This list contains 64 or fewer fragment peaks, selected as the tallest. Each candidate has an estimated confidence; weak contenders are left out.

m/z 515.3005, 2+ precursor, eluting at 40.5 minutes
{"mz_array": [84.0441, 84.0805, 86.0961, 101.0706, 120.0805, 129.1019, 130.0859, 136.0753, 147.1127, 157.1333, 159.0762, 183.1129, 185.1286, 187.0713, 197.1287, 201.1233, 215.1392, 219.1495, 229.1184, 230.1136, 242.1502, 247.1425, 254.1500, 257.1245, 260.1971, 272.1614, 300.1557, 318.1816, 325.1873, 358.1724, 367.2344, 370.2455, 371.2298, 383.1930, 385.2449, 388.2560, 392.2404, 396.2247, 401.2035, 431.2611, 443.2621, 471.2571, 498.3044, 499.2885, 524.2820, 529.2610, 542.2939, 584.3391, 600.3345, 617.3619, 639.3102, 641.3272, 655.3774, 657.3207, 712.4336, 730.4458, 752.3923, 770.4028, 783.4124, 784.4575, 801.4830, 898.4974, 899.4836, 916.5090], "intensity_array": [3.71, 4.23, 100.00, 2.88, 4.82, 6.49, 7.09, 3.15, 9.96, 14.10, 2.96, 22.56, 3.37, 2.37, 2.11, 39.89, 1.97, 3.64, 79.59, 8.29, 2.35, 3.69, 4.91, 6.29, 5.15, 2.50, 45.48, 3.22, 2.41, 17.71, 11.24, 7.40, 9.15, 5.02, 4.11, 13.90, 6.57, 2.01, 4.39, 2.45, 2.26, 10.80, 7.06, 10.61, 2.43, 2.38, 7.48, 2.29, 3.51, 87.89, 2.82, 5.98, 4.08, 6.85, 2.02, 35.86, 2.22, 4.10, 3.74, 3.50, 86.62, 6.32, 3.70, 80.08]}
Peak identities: Q-NH3 immonium = 84.0441 | K-NH3 immonium = 84.0805 | L/I immonium = 86.0961 | Q immonium = 101.0706 | y1-H2O = 129.1019 | y1-NH3 = 130.0859 | y1 = 147.1127 | int AL-CO = 157.1333 | int DA-CO = 159.0762 | int AL = 185.1286 | int DA = 187.0713 | int LT-H2O = 197.1287 | a2 = 201.1233 | int LT = 215.1392 | b2 = 229.1184 | int TQ = 230.1136 | int QI = 242.1502 | int QQ = 257.1245 | y2 = 260.1971 | a3 = 272.1614 | b3 = 300.1557 | int TQQ = 358.1724 | y3-H2O = 370.2455 | y3-NH3 = 371.2298 | y3 = 388.2560 | y7-H2O^2 = 392.2404 | int DALT = 401.2035 | int LTQQ = 471.2571 | y4-H2O = 498.3044 | y4-NH3 = 499.2885 | y5-NH3 = 600.3345 | y5 = 617.3619 | y6-H2O = 712.4336 | y6 = 730.4458 | b7-H2O = 752.3923 | b7 = 770.4028 | y7-NH3 = 784.4575 | y7 = 801.4830 | y8-H2O = 898.4974 | y8-NH3 = 899.4836 | y8 = 916.5090
Best candidate: IDALTQQIK (99%)
Precursor error: -0.2 ppm | Bond coverage: 7 of 8 | Residues whose order the peaks leave open: T5-Q6

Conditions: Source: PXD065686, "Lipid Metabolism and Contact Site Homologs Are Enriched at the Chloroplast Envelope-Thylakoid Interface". Organism: Lathyrus oleraceus. The sample: material: chloroplast membrane fraction; extract: sucrose gradient membrane fraction, in-gel tryptic digest. Cleaved with trypsin. The spectra were recorded on Orbitrap Eclipse.